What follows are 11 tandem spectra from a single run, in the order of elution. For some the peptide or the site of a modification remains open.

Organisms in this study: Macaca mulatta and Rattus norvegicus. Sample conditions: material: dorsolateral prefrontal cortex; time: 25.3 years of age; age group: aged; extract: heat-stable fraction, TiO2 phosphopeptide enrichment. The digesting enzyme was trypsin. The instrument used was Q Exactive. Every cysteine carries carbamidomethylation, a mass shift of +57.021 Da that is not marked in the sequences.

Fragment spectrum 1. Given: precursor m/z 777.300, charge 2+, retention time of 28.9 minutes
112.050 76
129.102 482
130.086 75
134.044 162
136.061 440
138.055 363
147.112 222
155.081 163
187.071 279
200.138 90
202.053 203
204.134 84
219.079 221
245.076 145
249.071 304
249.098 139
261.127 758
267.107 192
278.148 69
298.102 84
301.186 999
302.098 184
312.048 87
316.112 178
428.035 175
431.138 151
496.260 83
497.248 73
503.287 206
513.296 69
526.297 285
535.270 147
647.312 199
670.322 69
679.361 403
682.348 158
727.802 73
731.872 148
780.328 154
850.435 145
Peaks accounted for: y1 (147.112) | y2 (204.134) | y3 (301.186) | y5 (526.297) | y7 (780.328) | b2 (219.079) | y1-18 (129.102) | y1-17 (130.086) | y7-98 (682.348) | b2-64 (155.081)
Rank 1: AM(ox)S(ph)TTSVSS(ph)PQPGK
P(correct): 25%
Alternatives: AM(ox)ST(ph)TSVSS(ph)PQPGK, 25%; AM(ox)STT(ph)SVSS(ph)PQPGK, 15%; AM(ox)S(ph)TTSVS(ph)SPQPGK, 10%

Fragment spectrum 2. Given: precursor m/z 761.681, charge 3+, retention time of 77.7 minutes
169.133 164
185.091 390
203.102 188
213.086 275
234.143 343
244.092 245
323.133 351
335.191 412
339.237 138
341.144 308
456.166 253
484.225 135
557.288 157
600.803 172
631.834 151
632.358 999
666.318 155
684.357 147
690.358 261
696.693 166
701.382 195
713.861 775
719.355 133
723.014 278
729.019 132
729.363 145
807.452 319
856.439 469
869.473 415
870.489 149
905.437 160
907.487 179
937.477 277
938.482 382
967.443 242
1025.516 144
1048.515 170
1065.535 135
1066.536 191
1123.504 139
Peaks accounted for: y2 (234.143) | y3 (335.191) | y6 (632.358) | y9 (967.443) | y9^2 (484.225) | y7-98 (701.382) | y9-98 (869.473) | y11-98 (1123.504) | y16-98^2 (856.439) | b2-18 (213.086) | b3-18 (341.144) | b4-18 (456.166) | b8-18 (907.487) | a2 (203.102) | parent-98^3 (729.019) | internal PS (185.091) | internal QD (244.092) | internal PLK (339.237)
Rank 1: ETQDPLKLHSS(ph)PAS(ph)PSLTSK
P(correct): 75%
Alternatives: ETQDPLKLHS(ph)SPAS(ph)PSLTSK, 15%

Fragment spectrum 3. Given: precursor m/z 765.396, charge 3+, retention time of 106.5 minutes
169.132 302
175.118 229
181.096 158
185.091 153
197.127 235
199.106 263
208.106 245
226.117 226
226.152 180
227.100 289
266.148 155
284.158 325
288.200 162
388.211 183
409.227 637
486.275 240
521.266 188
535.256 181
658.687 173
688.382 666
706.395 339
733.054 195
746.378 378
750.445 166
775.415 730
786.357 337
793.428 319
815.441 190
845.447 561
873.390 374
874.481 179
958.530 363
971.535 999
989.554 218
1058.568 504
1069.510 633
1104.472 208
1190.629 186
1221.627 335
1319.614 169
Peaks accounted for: y1 (175.118) | y3 (409.227) | y6 (786.357) | y7 (873.390) | y9 (1069.510) | y9^2 (535.256) | y11 (1319.614) | b2 (226.117) | y6-98 (688.382) | y7-98 (775.415) | y7-98^2 (388.211) | y8-98 (874.481) | y9-98 (971.535) | y9-98^2 (486.275) | y10-98 (1058.568) | y11-98 (1221.627) | b2-18 (208.106) | b5-17 (521.266) | b7-17 (746.378) | b8-17 (845.447) | b9-17 (958.530) | internal PV-28 (169.132) | internal SP (185.091) | internal PV (197.127) | internal PK (226.152) | internal SPV-18 (266.148) | internal SPV (284.158)
Rank 1: QPPKSPQVLYSPVSPLS(ph)PHR
P(correct): 90%

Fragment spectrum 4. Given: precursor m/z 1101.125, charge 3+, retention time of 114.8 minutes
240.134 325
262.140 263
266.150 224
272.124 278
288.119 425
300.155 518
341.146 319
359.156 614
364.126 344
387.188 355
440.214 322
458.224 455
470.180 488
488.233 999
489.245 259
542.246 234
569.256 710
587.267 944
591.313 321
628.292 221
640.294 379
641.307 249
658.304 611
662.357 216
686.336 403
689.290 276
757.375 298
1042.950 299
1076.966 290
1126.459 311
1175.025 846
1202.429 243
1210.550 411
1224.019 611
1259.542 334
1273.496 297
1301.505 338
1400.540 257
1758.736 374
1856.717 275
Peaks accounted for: no assignments
Rank 1: unidentified

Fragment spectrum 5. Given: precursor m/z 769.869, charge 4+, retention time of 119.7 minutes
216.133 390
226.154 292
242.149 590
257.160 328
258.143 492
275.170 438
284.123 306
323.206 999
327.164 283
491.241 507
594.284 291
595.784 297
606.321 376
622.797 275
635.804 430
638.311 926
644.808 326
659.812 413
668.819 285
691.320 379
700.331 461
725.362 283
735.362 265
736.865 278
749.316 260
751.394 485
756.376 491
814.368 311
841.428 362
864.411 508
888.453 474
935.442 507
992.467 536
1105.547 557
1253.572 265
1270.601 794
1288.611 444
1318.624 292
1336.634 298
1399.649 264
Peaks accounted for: y2 (275.170) | y4 (491.241) | y5 (638.311) | y6 (751.394) | y7 (888.453) | y13^2 (814.368) | b13 (1336.634) | b13^2 (668.819) | b14^2 (725.362) | y2-18 (257.160) | y2-17 (258.143) | y10-98^2 (594.284) | y11-98 (1288.611) | y11-98^2 (644.808) | y12-17^2 (749.316) | b3-18 (327.164) | b11-18^2 (595.784) | b13-18 (1318.624) | b13-18^2 (659.812) | internal SK (216.133) | internal KP (226.154) | internal IQ (242.149) | internal PAD (284.123) | internal KPP (323.206) | internal PPKPAD (606.321)
Rank 1: ESKPPKPADEEAGIIQTS(ph)TEHIFSEQK
P(correct): 65%
Alternatives: ESKPPKPADEEAGIIQTST(ph)EHIFSEQK, 20%

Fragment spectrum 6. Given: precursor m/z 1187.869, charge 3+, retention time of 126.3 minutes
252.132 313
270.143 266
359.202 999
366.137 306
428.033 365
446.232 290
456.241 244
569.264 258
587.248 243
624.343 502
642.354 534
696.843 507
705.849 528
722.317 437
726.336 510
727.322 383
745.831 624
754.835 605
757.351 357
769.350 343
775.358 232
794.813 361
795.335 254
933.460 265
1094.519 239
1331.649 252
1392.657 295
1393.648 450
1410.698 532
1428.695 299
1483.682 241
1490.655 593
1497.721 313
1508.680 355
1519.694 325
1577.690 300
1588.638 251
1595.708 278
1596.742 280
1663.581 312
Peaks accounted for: y3 (359.202) | y4 (446.232) | y6 (642.354) | y14 (1508.680) | y14^2 (754.835) | y15 (1595.708) | y6-18 (624.343) | y14-98 (1410.698) | y14-18 (1490.655) | y14-98^2 (705.849) | y14-18^2 (745.831) | y15-98 (1497.721) | y15-18 (1577.690) | y19-98^2 (933.460) | y21-17^2 (1094.519) | y31-98^2 (1596.742) | b8-98 (775.358) | internal PTA-18 (252.132) | internal PTA (270.143) | internal PTAVS (456.241) | internal PPYGGD (587.248)
Rank 1: SSPGLYTS(ph)PGQDSLQPTAVSPPYGGDIS(ph)PVSPSR
P(correct): 20%
Alternatives: SS(ph)PGLYTSPGQDSLQPTAVSPPYGGDIS(ph)PVSPSR, 10%; S(ph)SPGLYTSPGQDSLQPTAVSPPYGGDIS(ph)PVSPSR, 10%; SSPGLYT(ph)SPGQDSLQPTAVSPPYGGDIS(ph)PVSPSR, 5%

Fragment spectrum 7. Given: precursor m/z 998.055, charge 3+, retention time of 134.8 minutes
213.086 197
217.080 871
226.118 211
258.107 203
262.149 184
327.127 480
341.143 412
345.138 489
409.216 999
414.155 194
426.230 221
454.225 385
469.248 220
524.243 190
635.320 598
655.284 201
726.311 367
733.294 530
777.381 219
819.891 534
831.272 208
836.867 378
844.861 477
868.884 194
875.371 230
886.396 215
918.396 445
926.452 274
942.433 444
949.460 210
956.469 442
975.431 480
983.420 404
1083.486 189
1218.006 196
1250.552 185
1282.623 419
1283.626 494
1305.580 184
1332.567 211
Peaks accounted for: y2 (262.149) | y3 (409.216) | y4 (524.243) | y8 (942.433) | y11 (1305.580) | b2 (217.080) | b3 (345.138) | y15-98^2 (844.861) | y16-98^2 (918.396) | b3-18 (327.127) | b4-18 (414.155)
Rank 1: SEQSS(ph)MSIEFGQES(ph)PEHSLAM(ox)DFSR
P(correct): 55%
Alternatives: SEQSSM(ox)S(ph)IEFGQES(ph)PEHSLAMDFSR, 15%

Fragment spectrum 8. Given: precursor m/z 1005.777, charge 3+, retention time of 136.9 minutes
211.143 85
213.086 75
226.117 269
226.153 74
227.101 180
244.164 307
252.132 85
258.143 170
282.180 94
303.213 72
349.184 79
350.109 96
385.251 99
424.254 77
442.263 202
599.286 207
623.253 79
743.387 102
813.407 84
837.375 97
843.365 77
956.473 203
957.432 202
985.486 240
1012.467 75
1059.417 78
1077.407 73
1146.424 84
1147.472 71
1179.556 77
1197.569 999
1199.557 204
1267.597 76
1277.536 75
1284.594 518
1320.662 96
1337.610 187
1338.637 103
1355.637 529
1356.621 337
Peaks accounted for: y2 (244.164) | y4 (442.263) | y7 (813.407) | y9 (985.486) | y11 (1197.569) | y11^2 (599.286) | y12 (1284.594) | y13 (1355.637) | y2-18 (226.153) | y4-18 (424.254) | y11-18 (1179.556) | y13-18 (1337.610) | b3-98 (350.109) | b10-98 (1077.407) | internal PD (213.086) | internal EP (227.101) | internal SVA (258.143)
Rank 1: S(ph)LS(ph)PDDAESLSVLSVASPDTANQEPTPK
P(correct): 60%
Alternatives: SLS(ph)PDDAES(ph)LSVLSVASPDTANQEPTPK, 10%; S(ph)LSPDDAES(ph)LSVLSVASPDTANQEPTPK, 5%

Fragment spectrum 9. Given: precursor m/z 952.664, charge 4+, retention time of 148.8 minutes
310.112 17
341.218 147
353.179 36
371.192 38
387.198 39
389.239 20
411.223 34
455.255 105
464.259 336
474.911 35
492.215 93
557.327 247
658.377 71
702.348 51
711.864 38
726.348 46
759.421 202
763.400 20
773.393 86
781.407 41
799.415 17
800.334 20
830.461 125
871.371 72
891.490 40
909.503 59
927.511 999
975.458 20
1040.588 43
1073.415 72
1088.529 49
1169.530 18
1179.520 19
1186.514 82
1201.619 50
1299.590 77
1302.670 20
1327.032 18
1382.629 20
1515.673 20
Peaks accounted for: y3 (389.239) | y5 (557.327) | y6 (658.377) | y7 (759.421) | y8 (830.461) | y9 (927.511) | y9^2 (464.259) | y10 (1040.588) | b3 (310.112) | b7 (800.334) | b8 (871.371) | b10 (1073.415) | b11 (1186.514) | b12 (1299.590) | y9-18 (909.503) | y9-18^2 (455.255) | b5-98 (492.215) | b7-98 (702.348) | b8-98 (773.393) | b8-98^2 (387.198) | b10-98 (975.458) | b11-98 (1088.529) | b12-98 (1201.619) | b13-98 (1302.670) | b13-18 (1382.629) | internal PATT (371.192) | internal PALE (411.223)
Rank 1: GHDLS(ph)PLASDILTNTS(ph)GSM(ox)DEGDDYLPATTPALEK
P(correct): 25%
Alternatives: GHDLS(ph)PLASDILTNTSGS(ph)M(ox)DEGDDYLPATTPALEK, 25%; GHDLS(ph)PLASDILTNTSGSM(ox)DEGDDY(ph)LPATTPALEK, 20%; GHDLS(ph)PLASDILTNT(ph)SGSM(ox)DEGDDYLPATTPALEK, 15%

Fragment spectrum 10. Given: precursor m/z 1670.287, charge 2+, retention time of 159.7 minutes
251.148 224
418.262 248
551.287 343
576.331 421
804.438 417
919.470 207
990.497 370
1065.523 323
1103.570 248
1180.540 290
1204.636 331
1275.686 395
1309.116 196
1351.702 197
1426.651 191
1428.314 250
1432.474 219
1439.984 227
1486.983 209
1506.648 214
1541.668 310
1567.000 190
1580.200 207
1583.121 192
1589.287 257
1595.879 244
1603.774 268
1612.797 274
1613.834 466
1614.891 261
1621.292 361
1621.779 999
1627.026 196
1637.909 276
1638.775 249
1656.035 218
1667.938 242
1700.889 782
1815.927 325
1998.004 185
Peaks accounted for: y4 (418.262) | y6 (576.331) | y8 (804.438) | y9 (919.470) | y10 (990.497) | y11 (1103.570) | y12 (1204.636) | y13 (1275.686) | y16 (1613.834) | y17 (1700.889) | y18 (1815.927) | b2 (251.148) | b5 (551.287) | y16-18 (1595.879) | b11-98 (1065.523) | b12-98 (1180.540) | b14-98 (1426.651) | b15-98 (1541.668) | parent-98^2 (1621.292)
Rank 1: HLSNVSS(ph)TGSIDM(ox)VDSPQLATLADEVSASLAK
P(correct): 25%
Alternatives: HLSNVS(ph)STGSIDM(ox)VDSPQLATLADEVSASLAK, 25%; HLSNVSSTGS(ph)IDM(ox)VDSPQLATLADEVSASLAK, 20%; HLSNVSST(ph)GSIDM(ox)VDSPQLATLADEVSASLAK, 15%

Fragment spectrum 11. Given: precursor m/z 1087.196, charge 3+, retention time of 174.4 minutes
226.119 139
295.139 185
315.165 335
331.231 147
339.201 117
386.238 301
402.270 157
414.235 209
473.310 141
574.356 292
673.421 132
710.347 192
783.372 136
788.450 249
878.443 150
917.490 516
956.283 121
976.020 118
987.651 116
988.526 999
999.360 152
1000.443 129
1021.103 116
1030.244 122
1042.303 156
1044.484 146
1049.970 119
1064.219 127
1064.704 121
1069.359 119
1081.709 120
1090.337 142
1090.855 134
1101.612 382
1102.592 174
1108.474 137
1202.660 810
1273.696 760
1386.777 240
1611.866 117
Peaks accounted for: y3 (331.231) | y4 (402.270) | y5 (473.310) | y6 (574.356) | y7 (673.421) | y8 (788.450) | y9 (917.490) | y10 (988.526) | y11 (1101.612) | y12 (1202.660) | y13 (1273.696) | y14 (1386.777) | b3 (315.165) | b4 (414.235) | b11-18 (1108.474) | a4 (386.238) | internal PQ (226.119) | internal PQL (339.201)
Rank 1: LSNVSSS(ph)GSINLLES(ph)PQLATLAEDVTAALAK
P(correct): 15%
Alternatives: LSNVSS(ph)SGSINLLES(ph)PQLATLAEDVTAALAK, 15%; LSNVSSSGS(ph)INLLES(ph)PQLATLAEDVTAALAK, 15%; LSNVS(ph)SSGSINLLES(ph)PQLATLAEDVTAALAK, 10%